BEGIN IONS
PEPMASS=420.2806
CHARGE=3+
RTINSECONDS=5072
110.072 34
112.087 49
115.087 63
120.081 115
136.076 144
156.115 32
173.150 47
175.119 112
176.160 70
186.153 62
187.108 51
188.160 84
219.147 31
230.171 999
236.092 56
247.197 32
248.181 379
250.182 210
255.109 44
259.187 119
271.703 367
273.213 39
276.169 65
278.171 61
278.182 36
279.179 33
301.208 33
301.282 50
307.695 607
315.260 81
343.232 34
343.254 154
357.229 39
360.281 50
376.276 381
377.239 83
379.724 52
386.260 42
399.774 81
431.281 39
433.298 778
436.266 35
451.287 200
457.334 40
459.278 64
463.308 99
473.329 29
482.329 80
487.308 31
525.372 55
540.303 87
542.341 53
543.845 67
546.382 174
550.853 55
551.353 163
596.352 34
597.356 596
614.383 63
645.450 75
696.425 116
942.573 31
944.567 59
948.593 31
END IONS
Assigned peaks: 376.276: y(1) +K(+229.16), 433.298: y(2) +G, 546.382: y(3) +I, 645.450: y(4) +V, 343.254: b(1) +(+229.16)-I, 250.182: b(2)(2+) +R, 614.383: b(3) +D, 307.695: b(3)(2+), 357.229: b(4)(2+) +V, 482.329: b(2)-NH3, 597.356: b(3)-NH3, 696.425: b(4)-NH3, 315.260: a(1), 112.087: immonium R-NH3, 230.171: whole tag
Match: (+229.16)-IRDVIGK(+229.16) (0.99)
Modifications: a TMT 6/10/11-plex tag on the N-terminus and a TMT 6/10/11-plex tag on K7
Molecular formula: C51[13C]8H105N13[15N]2O14
Calculated monoisotopic mass: 1257.8175 Da
Intensity explained: 55%
Backbone bonds with an ion: 6 of 6
Neutral mass: 1257.820 Da
Stretches of unproven order: none

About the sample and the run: Digestion protease: trypsin. Tandem mass spectra were obtained on Q Exactive HF by means of HCD fragmentation.